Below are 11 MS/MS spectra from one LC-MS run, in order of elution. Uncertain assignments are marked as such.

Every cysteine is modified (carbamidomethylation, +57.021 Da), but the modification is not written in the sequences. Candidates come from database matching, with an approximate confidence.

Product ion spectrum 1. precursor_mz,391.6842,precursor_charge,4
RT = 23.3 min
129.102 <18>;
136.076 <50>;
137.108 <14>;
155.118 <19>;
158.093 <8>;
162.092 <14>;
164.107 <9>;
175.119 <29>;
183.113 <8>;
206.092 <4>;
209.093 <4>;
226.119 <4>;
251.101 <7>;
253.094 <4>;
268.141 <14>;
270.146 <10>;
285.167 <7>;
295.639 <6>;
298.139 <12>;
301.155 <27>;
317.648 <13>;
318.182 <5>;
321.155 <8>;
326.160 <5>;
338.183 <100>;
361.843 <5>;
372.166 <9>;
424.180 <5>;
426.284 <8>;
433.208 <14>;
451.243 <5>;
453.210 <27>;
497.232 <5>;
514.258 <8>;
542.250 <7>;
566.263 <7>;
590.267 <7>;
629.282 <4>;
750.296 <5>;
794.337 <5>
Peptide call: (+26.02)-YKDQRPCHDYR
Match probability: 85%
Matched peaks: 136.08 imm. Y | 158.09 y1-NH3 | 162.09 a1 | 175.12 y1 | 253.09 internal-HD | 285.17 internal-QR | 295.64 y4 2+ | 301.16 b2-NH3 | 318.18 b2 | 321.16 y2-NH3 | 338.18 y2 | 424.18 y6 2+ | 433.21 b3 | 453.21 y3 | 542.25 internal-QRPC | 566.26 y8 2+ | 590.27 y4 | 750.30 y5

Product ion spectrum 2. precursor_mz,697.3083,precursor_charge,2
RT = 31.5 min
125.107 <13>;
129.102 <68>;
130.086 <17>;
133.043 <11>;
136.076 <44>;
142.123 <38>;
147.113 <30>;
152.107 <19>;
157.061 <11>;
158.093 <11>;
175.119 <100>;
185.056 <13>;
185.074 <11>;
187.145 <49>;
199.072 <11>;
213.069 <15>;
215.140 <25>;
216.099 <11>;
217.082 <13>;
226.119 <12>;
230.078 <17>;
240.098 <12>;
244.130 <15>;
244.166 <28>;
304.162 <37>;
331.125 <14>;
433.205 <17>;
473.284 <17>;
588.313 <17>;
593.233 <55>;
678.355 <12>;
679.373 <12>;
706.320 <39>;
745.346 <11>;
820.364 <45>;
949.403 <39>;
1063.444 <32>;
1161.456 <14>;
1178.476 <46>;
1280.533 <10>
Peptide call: LTDNENLCEER via the M+1 peak
Match probability: 99%
Matched peaks: 133.04 imm. C(cam) | 158.09 y1-NH3 | 175.12 y1 | 187.15 a2 | 199.07 internal-TD-H2O | 215.14 b2 | 217.08 internal-TD | 230.08 internal-DN | 304.16 y2 | 331.13 internal-TDN | 433.21 y3 | 593.23 y4 | 706.32 y5 | 820.36 y6 | 949.40 y7 | 1063.44 y8 | 1161.46 y9-NH3 | 1178.48 y9

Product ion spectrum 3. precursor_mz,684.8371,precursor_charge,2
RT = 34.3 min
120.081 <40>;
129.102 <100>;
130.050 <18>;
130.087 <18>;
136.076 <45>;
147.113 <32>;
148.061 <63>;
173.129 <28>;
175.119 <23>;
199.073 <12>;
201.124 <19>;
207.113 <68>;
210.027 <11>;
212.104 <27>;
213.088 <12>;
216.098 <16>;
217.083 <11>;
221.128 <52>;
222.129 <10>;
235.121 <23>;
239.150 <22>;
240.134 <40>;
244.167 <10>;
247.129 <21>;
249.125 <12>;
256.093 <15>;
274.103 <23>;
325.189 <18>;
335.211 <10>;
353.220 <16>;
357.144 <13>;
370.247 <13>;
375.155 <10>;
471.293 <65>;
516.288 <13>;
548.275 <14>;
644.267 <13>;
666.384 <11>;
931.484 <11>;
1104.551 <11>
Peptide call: QKLYSQTGDTVE
Match probability: 80%
Matched peaks: 130.05 y1-H2O | 136.08 imm. Y | 148.06 y1 | 239.15 b2-H2O | 240.13 b2-NH3 | 247.13 y2 | 256.09 internal-TGD-H2O | 274.10 internal-TGD | 353.22 b3-NH3 | 370.25 b3 | 516.29 b4-NH3 | 1104.55 b10-H2O

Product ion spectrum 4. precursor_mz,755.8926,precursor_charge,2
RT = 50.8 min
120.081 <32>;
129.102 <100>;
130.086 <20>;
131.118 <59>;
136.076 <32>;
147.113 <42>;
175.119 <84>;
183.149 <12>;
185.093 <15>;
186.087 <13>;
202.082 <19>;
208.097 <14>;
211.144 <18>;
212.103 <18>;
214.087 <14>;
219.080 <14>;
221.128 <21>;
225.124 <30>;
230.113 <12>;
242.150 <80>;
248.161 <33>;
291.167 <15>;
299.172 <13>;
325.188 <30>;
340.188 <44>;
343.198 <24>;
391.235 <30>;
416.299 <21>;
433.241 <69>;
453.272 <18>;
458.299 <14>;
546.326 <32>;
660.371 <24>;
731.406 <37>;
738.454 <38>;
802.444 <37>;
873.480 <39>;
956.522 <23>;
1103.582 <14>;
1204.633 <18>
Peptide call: IQTFM(+15.99)AAANIGQTK via the M+1 peak
Match probability: 99%
Matched peaks: 120.08 imm. F | 129.10 y1-H2O | 130.09 y1-NH3 | 147.11 y1 | 186.09 internal-AN | 212.10 internal-QT-H2O | 219.08 internal-M(+15.99)A | 225.12 b2-NH3 | 230.11 internal-QT | 242.15 b2 | 248.16 y2 | 299.17 internal-ANI | 325.19 b3-H2O | 343.20 b3 | 433.24 y4 | 546.33 y5 | 660.37 y6 | 731.41 y7 | 802.44 y8 | 873.48 y9 | 956.52 y10-CH4SO | 1103.58 y11-CH4SO | 1204.63 y12-CH4SO

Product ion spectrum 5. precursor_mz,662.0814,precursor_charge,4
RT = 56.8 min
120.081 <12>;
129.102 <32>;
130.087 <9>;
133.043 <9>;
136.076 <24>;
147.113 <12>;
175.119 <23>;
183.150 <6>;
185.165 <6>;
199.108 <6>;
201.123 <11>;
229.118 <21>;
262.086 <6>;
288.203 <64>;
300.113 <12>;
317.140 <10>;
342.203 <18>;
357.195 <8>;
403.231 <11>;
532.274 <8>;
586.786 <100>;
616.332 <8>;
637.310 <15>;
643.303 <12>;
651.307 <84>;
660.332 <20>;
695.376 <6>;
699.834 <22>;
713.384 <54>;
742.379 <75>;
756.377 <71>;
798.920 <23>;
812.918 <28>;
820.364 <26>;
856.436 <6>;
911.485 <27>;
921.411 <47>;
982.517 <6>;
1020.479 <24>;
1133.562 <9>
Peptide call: CRPGYRPVADEPIIVTCQEDLR via the M+1 peak
Match probability: 99%
Matched peaks: 133.04 a1 | 136.08 imm. Y | 175.12 y1 | 201.12 internal-VT | 229.12 internal-DL | 262.09 internal-TC | 288.20 y2 | 300.11 b2-NH3 | 317.14 b2 | 403.23 y3 | 532.27 y4 | 586.79 b10 2+ | 643.30 y5-NH3 | 651.31 b11 2+ | 660.33 y5 | 699.83 b12 2+ | 756.38 b13 2+ | 812.92 b14 2+ | 820.36 y6 | 921.41 y7 | 1020.48 y8 | 1133.56 y9

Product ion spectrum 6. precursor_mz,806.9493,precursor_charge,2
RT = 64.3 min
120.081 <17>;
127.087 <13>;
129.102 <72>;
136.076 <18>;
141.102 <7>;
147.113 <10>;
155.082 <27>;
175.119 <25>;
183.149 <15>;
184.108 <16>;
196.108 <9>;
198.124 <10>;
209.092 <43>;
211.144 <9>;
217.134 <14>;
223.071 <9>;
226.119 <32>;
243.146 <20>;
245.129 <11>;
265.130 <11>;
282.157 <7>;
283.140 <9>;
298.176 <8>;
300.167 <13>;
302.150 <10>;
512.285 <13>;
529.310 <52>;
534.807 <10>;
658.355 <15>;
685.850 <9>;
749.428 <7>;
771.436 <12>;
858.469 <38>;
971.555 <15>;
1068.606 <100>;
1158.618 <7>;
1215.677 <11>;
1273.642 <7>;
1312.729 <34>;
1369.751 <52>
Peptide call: NKGPFPLSIEPTGVR via the M+1 peak
Match probability: 99%
Matched peaks: 120.08 imm. F | 127.09 internal-GP-CO | 155.08 internal-GP | 175.12 y1 | 183.15 internal-PL-CO | 211.14 internal-PL | 217.13 internal-PF-CO | 226.12 b2-NH3 | 243.15 b2 | 245.13 internal-PF | 282.16 b3-H2O | 283.14 b3-NH3 | 298.18 internal-PLS | 300.17 b3 | 302.15 internal-GPF | 512.29 y5-NH3 | 529.31 y5 | 534.81 y10 2+ | 658.36 y6 | 749.43 y14 2+ | 771.44 y7 | 858.47 y8 | 971.56 y9 | 1068.61 y10 | 1215.68 y11 | 1312.73 y12 | 1369.75 y13

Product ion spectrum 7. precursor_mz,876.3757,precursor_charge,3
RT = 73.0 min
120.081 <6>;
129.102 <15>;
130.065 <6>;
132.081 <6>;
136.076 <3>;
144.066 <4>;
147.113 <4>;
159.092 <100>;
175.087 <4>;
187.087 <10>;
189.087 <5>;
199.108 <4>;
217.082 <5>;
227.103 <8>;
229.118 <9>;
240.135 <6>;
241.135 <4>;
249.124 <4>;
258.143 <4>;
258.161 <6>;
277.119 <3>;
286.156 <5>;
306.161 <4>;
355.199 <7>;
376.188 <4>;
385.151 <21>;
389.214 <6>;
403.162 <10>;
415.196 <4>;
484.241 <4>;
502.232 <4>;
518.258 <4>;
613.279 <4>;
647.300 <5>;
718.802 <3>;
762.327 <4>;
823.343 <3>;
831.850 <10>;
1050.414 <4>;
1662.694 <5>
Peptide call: DTWVEFWPEKEECQDEENQK via the M+1 peak
Match probability: 99%
Matched peaks: 120.08 imm. F | 129.10 y1-H2O | 147.11 y1 | 159.09 imm. W | 189.09 a2 | 199.11 internal-PE-CO | 217.08 b2 | 227.10 internal-PE | 229.12 internal-VE | 249.12 internal-EF-CO | 258.14 y2-NH3 | 258.16 internal-WV-CO | 277.12 internal-EF | 286.16 internal-WV | 355.20 internal-PEK | 376.19 internal-VEF | 385.15 b3-H2O | 389.21 y3 | 403.16 b3 | 415.20 internal-WVE | 484.24 internal-PEKE | 502.23 b4 | 518.26 y4 | 613.28 internal-PEKEE | 647.30 y5 | 718.80 y11 2+ | 762.33 y6 | 823.34 y13-NH3 2+ | 831.85 y13 2+ | 1050.41 y8 | 1662.69 y13

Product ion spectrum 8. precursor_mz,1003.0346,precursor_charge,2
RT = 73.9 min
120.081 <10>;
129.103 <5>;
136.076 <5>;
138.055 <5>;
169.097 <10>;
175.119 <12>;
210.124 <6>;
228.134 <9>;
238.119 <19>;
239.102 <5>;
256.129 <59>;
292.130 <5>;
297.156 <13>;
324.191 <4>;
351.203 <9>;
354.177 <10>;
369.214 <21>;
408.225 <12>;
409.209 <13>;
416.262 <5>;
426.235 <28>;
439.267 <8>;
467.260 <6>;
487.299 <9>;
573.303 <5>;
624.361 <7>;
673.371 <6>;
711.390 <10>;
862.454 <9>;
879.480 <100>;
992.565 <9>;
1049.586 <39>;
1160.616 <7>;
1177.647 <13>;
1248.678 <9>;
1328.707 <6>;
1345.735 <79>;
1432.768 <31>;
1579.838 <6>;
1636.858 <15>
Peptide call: (+42.01)-VNLGFSPAQGLPASHAQLR
Match probability: 75%
Matched peaks: 120.08 imm. F | 169.10 internal-PA | 175.12 y1 | 228.13 a2 | 238.12 b2-H2O | 239.10 b2-NH3 | 256.13 b2 | 292.13 internal-GFS | 297.16 internal-PAQ | 351.20 b3-H2O | 354.18 internal-PAQG | 369.21 b3 | 408.23 b4-H2O | 409.21 b4-NH3 | 416.26 y3 | 426.24 b4 | 467.26 internal-PAQGL | 487.30 y4 | 573.30 b5 | 624.36 y5 | 673.37 y13 2+ | 711.39 y6 | 862.45 y8-NH3 | 879.48 y8 | 992.57 y9 | 1049.59 y10 | 1160.62 y11-NH3 | 1177.65 y11 | 1248.68 y12 | 1328.71 y13-NH3 | 1345.74 y13 | 1432.77 y14 | 1579.84 y15 | 1636.86 y16

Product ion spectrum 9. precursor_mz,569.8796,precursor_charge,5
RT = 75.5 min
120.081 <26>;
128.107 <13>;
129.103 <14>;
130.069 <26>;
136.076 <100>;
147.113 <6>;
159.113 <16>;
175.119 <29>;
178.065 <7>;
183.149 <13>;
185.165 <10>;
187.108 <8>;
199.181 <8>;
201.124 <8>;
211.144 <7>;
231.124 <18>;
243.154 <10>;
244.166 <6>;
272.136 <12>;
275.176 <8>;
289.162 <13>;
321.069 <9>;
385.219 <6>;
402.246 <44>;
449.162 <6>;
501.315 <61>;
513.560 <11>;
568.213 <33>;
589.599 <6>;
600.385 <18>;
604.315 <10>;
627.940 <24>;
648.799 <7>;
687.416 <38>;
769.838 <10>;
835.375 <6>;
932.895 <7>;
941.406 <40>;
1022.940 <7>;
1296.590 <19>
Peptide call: CCKHPEAERLPCVEDYLSVVLNR via the M+1 peak
Match probability: 99%
Matched peaks: 136.08 imm. Y | 159.11 internal-SV-CO | 175.12 y1 | 183.15 internal-LP-CO | 187.11 internal-SV | 201.12 internal-LS | 211.14 internal-LP | 272.14 y2-NH3 | 289.16 y2 | 321.07 b2 | 385.22 y3-NH3 | 402.25 y3 | 449.16 b3 | 501.32 y4 | 513.56 b12 3+ | 568.21 b4-H2O | 589.60 b14 3+ | 600.39 y5 | 604.32 y10 2+ | 627.94 b15 3+ | 687.42 y6 | 769.84 b12 2+ | 932.90 b15-NH3 2+ | 941.41 b15 2+ | 1022.94 b16 2+

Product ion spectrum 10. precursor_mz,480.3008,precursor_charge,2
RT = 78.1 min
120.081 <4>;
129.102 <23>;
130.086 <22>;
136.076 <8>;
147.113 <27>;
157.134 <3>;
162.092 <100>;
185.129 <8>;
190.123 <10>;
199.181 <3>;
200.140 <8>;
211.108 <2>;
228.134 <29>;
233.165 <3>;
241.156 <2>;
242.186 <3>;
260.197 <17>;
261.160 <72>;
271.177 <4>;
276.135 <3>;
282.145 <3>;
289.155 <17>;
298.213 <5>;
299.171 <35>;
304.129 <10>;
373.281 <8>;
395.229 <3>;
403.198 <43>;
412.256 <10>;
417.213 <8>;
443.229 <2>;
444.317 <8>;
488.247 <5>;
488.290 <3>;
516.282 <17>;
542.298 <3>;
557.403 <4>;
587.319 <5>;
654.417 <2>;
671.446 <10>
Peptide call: (+26.02)-VYNLALLK
Match probability: 90%
Matched peaks: 129.10 y1-H2O | 130.09 y1-NH3 | 136.08 imm. Y | 147.11 y1 | 157.13 internal-LA-CO | 185.13 internal-LA | 200.14 internal-NL-CO | 228.13 internal-NL | 242.19 y2-H2O | 260.20 y2 | 261.16 a2 | 289.16 b2 | 298.21 internal-LAL | 299.17 internal-NLA | 373.28 y3 | 403.20 b3 | 412.26 internal-NLAL | 444.32 y4 | 488.29 a4 | 516.28 b4 | 557.40 y5 | 587.32 b5 | 654.42 y6-NH3 | 671.45 y6

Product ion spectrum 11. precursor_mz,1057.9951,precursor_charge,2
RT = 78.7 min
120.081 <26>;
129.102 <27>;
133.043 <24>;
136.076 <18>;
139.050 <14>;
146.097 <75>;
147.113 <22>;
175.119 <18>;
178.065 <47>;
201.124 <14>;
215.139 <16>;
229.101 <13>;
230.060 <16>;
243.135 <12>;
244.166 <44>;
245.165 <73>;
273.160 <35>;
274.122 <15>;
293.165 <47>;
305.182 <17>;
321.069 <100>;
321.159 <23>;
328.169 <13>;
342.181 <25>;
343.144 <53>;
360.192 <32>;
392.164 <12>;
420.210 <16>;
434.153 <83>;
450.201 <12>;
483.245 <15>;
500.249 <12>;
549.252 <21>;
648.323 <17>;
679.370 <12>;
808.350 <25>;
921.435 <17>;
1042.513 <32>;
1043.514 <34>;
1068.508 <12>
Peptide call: CCLLSGVQQFLCVEDSAK via the M+1 peak
Match probability: 99%
Matched peaks: 120.08 imm. F | 129.10 y1-H2O | 133.04 a1 | 147.11 y1 | 201.12 y2-NH3 | 305.18 y3 | 321.07 b2 | 420.21 y4 | 434.15 b3 | 549.25 y5 | 648.32 y6 | 808.35 y7 | 921.44 y8 | 1068.51 y9

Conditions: The digestion used trypsin. Which instrument and fragmentation? Q Exactive and HCD.